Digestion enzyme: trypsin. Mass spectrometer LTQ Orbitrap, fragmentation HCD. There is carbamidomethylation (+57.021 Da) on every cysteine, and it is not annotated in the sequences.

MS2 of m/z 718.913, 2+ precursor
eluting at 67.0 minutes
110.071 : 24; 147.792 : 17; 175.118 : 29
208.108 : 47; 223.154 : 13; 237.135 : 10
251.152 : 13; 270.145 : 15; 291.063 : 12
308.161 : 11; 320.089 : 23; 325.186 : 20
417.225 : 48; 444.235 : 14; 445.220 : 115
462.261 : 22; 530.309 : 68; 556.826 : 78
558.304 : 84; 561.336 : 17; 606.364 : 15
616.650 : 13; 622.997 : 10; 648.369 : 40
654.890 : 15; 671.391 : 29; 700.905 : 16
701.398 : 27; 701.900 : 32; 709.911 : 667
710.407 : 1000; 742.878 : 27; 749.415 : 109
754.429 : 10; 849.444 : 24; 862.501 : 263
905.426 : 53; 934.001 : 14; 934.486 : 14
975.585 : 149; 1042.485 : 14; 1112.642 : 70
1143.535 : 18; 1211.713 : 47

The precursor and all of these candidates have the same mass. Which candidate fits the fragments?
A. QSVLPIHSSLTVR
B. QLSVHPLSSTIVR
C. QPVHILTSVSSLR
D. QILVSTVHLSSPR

Answer: C

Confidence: 99%
What each peak is: imm(H) = 110.071, y1 = 175.118, b2-H2O = 208.108, int. HI-CO = 223.154, int. VH = 237.135, int. HI = 251.152, b3-NH3 = 308.161, b3 = 325.186, b4-H2O = 444.235, b4-NH3 = 445.220, y10^2 = 556.826, b5-NH3 = 558.304, y5 = 561.336, y11^2 = 606.364, y6 = 648.369, y12^2 = 654.890, b6-NH3 = 671.391, precursor-H2O^2 = 709.911, precursor-NH3^2 = 710.407, y7 = 749.415, y8 = 862.501, y9 = 975.585, y10 = 1112.642, y11 = 1211.713